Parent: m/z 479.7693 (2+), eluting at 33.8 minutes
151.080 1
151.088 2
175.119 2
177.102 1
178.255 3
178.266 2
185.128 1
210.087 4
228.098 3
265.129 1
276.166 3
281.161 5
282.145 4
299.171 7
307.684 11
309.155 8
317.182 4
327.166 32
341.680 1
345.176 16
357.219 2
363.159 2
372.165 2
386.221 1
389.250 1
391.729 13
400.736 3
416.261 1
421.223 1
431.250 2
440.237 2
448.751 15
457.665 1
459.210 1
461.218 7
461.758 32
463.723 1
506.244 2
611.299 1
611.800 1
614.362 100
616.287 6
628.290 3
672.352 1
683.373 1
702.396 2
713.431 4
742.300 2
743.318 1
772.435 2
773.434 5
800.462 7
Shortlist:
  GTSVPQLTR, 99%
Elemental formula: C40H71N13O14
Monoisotopic mass: 957.5243 Da
Mass error: -0.3 ppm
Cleavages seen: 6 of 8
Source protein: Dedicator of cytokinesis protein 7 (DOCK7, Q96N67)
Position in protein: 1295-1303
Protein's organism: Homo sapiens
Residues the ladder does not order: G1-T2, P5-Q6
Annotation:
175.119 → y1
228.098 → b3-18
276.166 → y2
299.171 → y5-17(2+)
307.684 → y5(2+)
317.182 → a4
327.166 → b4-18
345.176 → b4
357.219 → y6(2+)
389.250 → y3
391.729 → y7-18(2+)
400.736 → y7(2+)
614.362 → y5
683.373 → b7
713.431 → y6
800.462 → y7

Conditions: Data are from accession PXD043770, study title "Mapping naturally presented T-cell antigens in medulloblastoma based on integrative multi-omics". Sample organism: Homo sapiens. The sample: material: brain tumor tissue; clinical group: medulloblastoma; extract: HLA class I immunoprecipitation (W6/32). Protease: none. MS instrument: Orbitrap Fusion Lumos | fragmentation: CID.